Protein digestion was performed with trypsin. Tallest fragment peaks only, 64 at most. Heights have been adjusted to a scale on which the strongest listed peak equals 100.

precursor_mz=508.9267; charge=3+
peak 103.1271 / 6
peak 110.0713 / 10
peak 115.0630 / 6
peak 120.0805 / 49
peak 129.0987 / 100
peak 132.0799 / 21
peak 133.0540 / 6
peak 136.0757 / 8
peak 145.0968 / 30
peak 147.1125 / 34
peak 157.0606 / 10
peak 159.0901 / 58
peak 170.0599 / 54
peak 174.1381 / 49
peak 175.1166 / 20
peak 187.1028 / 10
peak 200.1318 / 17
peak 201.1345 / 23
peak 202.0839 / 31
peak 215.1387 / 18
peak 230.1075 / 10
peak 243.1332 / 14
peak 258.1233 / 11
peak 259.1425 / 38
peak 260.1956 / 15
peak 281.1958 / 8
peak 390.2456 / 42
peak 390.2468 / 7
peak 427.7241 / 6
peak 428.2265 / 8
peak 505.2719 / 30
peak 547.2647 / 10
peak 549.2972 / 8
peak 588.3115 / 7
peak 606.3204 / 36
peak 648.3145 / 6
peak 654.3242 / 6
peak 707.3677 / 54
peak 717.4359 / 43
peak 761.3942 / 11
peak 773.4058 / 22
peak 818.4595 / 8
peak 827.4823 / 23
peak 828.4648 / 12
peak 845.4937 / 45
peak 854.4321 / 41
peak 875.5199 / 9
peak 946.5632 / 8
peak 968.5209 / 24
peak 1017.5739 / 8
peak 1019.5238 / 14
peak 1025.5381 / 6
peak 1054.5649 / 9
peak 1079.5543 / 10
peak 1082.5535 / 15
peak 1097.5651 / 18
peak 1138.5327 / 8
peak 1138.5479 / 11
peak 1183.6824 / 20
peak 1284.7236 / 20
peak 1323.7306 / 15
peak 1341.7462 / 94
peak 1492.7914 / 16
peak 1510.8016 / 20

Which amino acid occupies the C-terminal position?
The residue is arginine (R).

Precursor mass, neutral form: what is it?
(m/z − 1.00728) × 3 = 1523.758 Da.

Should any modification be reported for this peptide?
Yes, specifically deamidation on N10.

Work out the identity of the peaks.
y(1) +R at 175.1166 | y(3) +SK at 390.2456 | y(4) +N(deam) at 505.2719 | y(5) +T at 606.3204 | y(6) +T at 707.3677 | y(7) +F at 854.4321 | y(7)²⁺ at 427.7241 | b(2) +NS at 202.0839 | y(5)-H2O at 588.3115 | y(9)-NH3 at 1079.5543 | F immonium at 120.0805

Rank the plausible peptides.
1) NSNIELFTTN(deam)SKR: 99%

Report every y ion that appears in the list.
y1, y3, y4, y5, y6 and y7.

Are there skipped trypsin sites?
1, after K12.

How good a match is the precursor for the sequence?
The calculated m/z comes out at 508.9266, for an error of +0.2 ppm.

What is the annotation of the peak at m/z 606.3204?
It is y(5) at m/z 606.3204: the last 5 residues (TNSKR), charge 1+.